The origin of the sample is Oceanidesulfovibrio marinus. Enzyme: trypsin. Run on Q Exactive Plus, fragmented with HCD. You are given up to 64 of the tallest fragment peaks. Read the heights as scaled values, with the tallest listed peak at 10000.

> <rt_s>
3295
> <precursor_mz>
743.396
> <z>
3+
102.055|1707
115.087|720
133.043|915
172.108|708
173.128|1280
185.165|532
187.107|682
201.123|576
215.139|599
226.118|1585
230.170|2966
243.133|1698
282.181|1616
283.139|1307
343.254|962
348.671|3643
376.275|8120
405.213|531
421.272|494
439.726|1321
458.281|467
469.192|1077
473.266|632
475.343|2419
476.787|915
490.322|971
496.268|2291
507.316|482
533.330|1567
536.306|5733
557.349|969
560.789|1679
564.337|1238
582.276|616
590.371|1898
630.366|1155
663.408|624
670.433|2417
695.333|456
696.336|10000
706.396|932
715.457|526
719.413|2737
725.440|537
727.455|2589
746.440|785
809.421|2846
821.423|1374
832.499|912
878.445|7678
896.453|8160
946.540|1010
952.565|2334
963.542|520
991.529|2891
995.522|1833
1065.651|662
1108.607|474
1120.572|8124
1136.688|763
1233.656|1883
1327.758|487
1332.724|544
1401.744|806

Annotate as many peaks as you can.
376.28 y(1)+ +K[TMT6plex], 536.31 y(2)+ +C[Carbamidomethyl], 696.34 y(3)+ +C[Carbamidomethyl], 348.67 y(3)++, 809.42 y(4)+ +I, 405.21 y(4)++, 896.45 y(5)+ +S, 995.52 y(6)+ +V, 1108.61 y(7)+ +L, 343.25 b(1)+ +[TMT6plex]-I, 490.32 b(2)+ +F, 706.40 b(4)+ +TD, 821.42 b(5)+ +N[Deamidated], 878.45 b(6)+ +G, 991.53 b(7)+ +L, 1120.57 b(8)+ +E, 1233.66 b(9)+ +L, 1332.72 b(10)+ +V, 439.73 y(5)-H2O++, 1401.74 b(11)-H2O+, 173.13 internal SI-CO, 187.11 internal VS, 201.12 internal SI, 215.14 internal LE-CO, 243.13 internal LE, 102.06 E immonium, 133.04 C(cam) immonium, 230.17 intact tag

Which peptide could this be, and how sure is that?
[TMT6plex]-IFTDN[Deamidated]GLELVSIC[Carbamidomethyl]C[Carbamidomethyl]K[TMT6plex] - very high

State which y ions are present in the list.
y1, y2, y3, y4, y5, y6 and y7.

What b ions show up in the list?
b1, b2, b4, b5, b6, b7, b8, b9 and b10.

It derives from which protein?
DUF1847 domain-containing protein (DQK91_04405, A0A6P1ZKR5), residues 118 to 132.

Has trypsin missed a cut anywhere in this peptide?
No missed sites.